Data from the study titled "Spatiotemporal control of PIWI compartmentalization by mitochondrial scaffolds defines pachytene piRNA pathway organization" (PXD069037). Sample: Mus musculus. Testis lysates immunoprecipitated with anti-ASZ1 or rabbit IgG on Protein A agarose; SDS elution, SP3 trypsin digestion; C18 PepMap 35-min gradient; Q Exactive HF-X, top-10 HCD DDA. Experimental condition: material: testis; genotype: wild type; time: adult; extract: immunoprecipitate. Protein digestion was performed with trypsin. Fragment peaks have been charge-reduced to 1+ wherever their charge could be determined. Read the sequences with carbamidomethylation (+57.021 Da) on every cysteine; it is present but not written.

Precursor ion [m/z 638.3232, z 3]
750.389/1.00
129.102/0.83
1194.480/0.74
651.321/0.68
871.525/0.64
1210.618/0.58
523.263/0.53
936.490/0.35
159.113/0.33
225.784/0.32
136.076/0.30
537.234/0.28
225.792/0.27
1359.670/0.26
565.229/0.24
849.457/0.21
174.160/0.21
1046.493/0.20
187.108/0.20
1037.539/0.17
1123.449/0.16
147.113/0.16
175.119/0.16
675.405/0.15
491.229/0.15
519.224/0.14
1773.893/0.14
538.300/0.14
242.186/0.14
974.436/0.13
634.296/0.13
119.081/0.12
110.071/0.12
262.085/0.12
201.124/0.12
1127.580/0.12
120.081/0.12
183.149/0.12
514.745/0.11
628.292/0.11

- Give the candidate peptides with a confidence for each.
  1. TCKVTQGTTSVVQSFNR 0.99

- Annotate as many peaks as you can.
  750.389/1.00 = y6
129.102/0.83 = ?
1194.480/0.74 = ?
651.321/0.68 = y5
871.525/0.64 = ?
1210.618/0.58 = ?
523.263/0.53 = y4
936.490/0.35 = y8
159.113/0.33 = ?
225.784/0.32 = ?
136.076/0.30 = ?
537.234/0.28 = ?
225.792/0.27 = ?
1359.670/0.26 = ?
565.229/0.24 = ?
849.457/0.21 = y7
174.160/0.21 = ?
1046.493/0.20 = b10-H2O
187.108/0.20 = ?
1037.539/0.17 = y9
1123.449/0.16 = ?
147.113/0.16 = ?
175.119/0.16 = y1
675.405/0.15 = ?
491.229/0.15 = ?
519.224/0.14 = ?
1773.893/0.14 = ?
538.300/0.14 = ?
242.186/0.14 = ?
974.436/0.13 = ?
634.296/0.13 = y5-NH3
119.081/0.12 = ?
110.071/0.12 = ?
262.085/0.12 = b2
201.124/0.12 = ?
1127.580/0.12 = ?
120.081/0.12 = imm. F
183.149/0.12 = ?
514.745/0.11 = ?
628.292/0.11 = ?

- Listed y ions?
  y1, y4, y5, y6, y7, y8 and y9.

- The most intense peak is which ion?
  The ion observed at m/z 750.389 is y6. It represents the last 6 residues (VQSFNR), charge 1+.

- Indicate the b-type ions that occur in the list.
  b2.